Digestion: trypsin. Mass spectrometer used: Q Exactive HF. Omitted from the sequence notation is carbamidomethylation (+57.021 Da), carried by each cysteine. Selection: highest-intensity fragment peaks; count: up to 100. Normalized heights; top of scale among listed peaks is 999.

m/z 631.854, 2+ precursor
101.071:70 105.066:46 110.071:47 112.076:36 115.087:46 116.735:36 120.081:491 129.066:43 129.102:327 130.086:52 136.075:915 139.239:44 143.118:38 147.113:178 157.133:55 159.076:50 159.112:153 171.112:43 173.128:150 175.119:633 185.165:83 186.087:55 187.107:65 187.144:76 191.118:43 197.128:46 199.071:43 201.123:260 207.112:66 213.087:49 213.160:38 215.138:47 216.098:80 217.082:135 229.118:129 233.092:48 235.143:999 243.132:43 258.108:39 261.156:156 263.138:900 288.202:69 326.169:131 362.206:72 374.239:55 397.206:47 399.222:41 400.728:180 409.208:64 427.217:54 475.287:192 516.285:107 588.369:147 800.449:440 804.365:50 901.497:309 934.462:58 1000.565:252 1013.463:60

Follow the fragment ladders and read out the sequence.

Converting the precursor at m/z 631.854 (2+) to neutral mass gives 1261.693 Da.

y series from the C-terminal end, starting value H2O + H+ (19.018):
y1 147.113: +128.095 = K
y2 261.156: +114.043 = N
y3 374.239: +113.083 = L/I
y4 475.287: +101.048 = T
y5 588.369: +113.082 = L/I
y7 800.449: +212.080 = a gap that may be D + P (this step gives no order)
y8 901.497: +101.048 = T
y9 1000.565: +99.068 = V
Between the last y ion and the whole peptide (MH+): 262.14 = a gap that may be V + Y (this step gives no order)

Start at 1.007 (a proton) and follow the b series from the N-terminus:
b2 263.138: +262.131 = a gap that may be V + Y (this step gives no order)
b3 362.206: +99.068 = V

That gives [262.131 Da]VT[212.080 Da]LTLNK; these steps do not settle the rest. Mass does not tell L from I, so L stands for either.

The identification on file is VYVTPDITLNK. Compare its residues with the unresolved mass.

VY accounts for the 262.131 gap (calc. 262.132).
PD accounts for the 212.080 gap (calc. 212.080).
Peptide mass: 1261.692 Da (calculated).

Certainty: very strong, 99%
Fragment matches:
ion	m/z
a2	235.143
immonium Y	136.075
b2	263.138
y7	800.449
y1-H2O	129.102
y8	901.497
int VT	201.123
y9	1000.565
y4	475.287
y7^2	400.728
y1	147.113
y2	261.156
int VT-CO	173.128
y5	588.369
int PDI	326.169
int DI	229.118
int IT-CO	187.144
b3	362.206
y3	374.239
int TPDI	427.217
y1-NH3	130.086
int PD	213.087
int IT	215.138
int IT-H2O	197.128